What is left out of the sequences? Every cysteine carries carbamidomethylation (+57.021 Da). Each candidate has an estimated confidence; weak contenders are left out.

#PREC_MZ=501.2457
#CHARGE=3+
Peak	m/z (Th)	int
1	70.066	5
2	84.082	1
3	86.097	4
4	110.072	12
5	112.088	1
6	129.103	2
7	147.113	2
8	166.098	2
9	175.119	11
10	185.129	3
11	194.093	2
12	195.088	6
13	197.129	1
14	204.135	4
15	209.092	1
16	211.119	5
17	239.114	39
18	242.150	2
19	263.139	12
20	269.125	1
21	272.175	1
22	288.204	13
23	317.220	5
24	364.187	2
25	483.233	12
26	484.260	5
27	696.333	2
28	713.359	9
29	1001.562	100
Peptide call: not identified

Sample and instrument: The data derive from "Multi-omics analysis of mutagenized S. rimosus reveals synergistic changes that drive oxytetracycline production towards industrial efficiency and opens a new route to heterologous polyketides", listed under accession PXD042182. The sample under study is from Streptomyces rimosus subsp. rimosus. The sample: material: cells. Peptides were generated by digestion with trypsin. Tandem mass spectra were obtained on Q Exactive HF. Fragment peaks have been charge-reduced to 1+ wherever their charge could be determined.